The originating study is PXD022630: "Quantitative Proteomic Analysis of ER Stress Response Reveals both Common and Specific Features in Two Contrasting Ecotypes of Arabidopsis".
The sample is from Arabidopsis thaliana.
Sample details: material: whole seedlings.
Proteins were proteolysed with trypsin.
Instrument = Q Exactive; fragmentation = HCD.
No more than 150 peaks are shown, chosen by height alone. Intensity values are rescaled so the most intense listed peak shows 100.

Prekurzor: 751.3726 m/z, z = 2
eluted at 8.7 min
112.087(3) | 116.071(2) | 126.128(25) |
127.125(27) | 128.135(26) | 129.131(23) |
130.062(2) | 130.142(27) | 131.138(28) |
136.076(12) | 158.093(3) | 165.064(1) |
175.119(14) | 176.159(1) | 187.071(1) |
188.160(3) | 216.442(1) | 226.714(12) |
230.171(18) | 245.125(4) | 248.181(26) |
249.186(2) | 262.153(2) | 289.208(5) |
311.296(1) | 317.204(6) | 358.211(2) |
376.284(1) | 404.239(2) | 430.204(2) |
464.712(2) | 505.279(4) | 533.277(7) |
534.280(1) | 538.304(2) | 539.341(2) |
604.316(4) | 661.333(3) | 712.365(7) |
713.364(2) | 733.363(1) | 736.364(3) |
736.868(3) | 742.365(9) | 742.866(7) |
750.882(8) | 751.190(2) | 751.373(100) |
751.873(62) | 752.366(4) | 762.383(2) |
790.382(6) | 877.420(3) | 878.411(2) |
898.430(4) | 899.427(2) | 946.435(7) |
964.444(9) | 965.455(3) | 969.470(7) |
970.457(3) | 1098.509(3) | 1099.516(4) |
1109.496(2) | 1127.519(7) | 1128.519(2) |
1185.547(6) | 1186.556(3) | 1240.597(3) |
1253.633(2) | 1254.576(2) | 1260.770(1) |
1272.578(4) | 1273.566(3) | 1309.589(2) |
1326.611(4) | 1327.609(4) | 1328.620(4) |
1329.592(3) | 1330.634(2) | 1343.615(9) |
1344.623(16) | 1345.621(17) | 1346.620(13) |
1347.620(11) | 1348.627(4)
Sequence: (tmt)-SSEAGESSYLSR
Est. probability: 0.90
Alternatives: n/a
Calculated mass: 1500.7259 Da
Precursor mass error: +3.2 ppm
Intensity explained: 76%
Backbone bonds with an ion: 11 of 11
Observed mass: 1500.731 Da
Annotated peaks:
112.09 → imm. R-NH3
126.13 → reporter ion
127.13 → reporter ion
128.14 → reporter ion
129.13 → reporter ion
130.14 → reporter ion
131.14 → reporter ion
136.08 → imm. Y
158.09 → y1-NH3
175.12 → y1
187.07 → int GE
230.17 → whole tag
245.13 → y2-NH3
262.15 → y2
289.21 → a1
317.20 → b1
358.21 → y3-NH3
404.24 → b2
505.28 → a3
533.28 → b3
534.28 → b3 M+1
538.30 → y4
604.32 → b4
661.33 → b5
712.37 → y6
713.36 → y6 M+1
742.37 → precursor-H2O++
742.87 → precursor-H2O++ M+1
751.37 → precursor++
751.87 → precursor++ M+1
752.37 → precursor++ M+2
762.38 → a6
790.38 → b6
877.42 → b7
878.41 → b7 M+1
898.43 → y8
899.43 → y8 M+1
946.44 → b8-H2O
964.44 → b8
965.46 → b8 M+1
969.47 → y9
970.46 → y9 M+1
1098.51 → y10
1099.52 → a9
1109.50 → b9-H2O
1127.52 → b9
1128.52 → b9 M+1
1185.55 → y11
1186.56 → y11 M+1
1240.60 → b10
1327.61 → b11
1328.62 → b11 M+1